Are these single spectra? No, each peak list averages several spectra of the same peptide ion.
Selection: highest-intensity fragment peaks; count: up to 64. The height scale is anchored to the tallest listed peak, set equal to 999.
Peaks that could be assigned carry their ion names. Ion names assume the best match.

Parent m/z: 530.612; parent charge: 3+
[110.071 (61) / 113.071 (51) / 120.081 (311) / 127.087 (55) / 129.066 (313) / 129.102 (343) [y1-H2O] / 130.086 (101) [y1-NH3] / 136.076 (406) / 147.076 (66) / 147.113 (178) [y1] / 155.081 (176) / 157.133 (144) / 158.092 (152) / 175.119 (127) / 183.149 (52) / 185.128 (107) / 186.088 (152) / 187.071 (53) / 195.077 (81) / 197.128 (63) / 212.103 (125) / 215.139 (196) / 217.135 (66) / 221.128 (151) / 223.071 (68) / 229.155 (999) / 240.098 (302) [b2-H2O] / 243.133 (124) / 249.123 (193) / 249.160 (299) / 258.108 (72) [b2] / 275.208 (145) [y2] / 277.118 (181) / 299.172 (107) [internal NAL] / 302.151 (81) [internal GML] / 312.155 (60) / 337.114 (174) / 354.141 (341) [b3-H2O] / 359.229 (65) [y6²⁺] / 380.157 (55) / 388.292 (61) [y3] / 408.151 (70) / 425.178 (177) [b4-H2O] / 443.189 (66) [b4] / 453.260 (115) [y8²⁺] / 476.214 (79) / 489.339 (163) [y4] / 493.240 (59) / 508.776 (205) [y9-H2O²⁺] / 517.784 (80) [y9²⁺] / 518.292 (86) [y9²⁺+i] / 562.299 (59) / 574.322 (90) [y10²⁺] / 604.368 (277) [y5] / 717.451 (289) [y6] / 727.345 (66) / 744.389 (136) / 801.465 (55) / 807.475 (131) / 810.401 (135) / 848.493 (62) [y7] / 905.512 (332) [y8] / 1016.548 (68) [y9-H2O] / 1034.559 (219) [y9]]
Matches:
  EQNALEGMLDTLKK (secure, 99%)
Elemental formula: C67H116N18O24S
Monoisotopic mass: 1588.8131 Da
Explained intensity: 41%
Bonds covered: 11 of 13
From protein: Malate dehydrogenase (mdh, P61889)
Residues: 288-301
Taxon: Escherichia coli
Residues the ladder does not order: E1-Q2, N3-A4

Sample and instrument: Organism(s): Escherichia coli. Fragmentation = HCD.